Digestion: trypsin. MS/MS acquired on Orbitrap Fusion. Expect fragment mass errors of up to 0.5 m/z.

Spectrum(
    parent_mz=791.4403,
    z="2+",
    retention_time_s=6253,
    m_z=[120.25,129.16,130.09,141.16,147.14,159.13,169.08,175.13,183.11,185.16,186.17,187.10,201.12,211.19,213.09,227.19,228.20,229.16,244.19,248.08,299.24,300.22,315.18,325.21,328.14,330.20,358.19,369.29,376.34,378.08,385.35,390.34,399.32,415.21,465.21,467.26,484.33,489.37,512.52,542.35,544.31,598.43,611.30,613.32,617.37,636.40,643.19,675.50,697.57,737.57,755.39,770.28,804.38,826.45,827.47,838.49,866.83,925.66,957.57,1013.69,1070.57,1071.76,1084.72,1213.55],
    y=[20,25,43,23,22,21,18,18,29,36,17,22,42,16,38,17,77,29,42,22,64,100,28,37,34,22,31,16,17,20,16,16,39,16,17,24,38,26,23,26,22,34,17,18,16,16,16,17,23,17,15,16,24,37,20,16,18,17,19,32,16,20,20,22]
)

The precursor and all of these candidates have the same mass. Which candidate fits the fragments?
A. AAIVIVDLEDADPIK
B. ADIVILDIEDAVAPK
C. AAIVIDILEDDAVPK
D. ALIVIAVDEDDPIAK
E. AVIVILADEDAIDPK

B fits best. Count of matched b and y ions: 1 for A, 9 for B, 2 for C, 3 for D and 2 for E.

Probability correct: 99%
Ion assignments:
y1	147.14
y2	244.19
y3	315.18
y9	957.57
y10	1070.57
b2	187.10
b3	300.22
b4	399.32
b5	512.52
y1-H2O	129.16
y2-NH3	227.19
y5-H2O	467.26
b2-H2O	169.08
a2	159.13
a5	484.33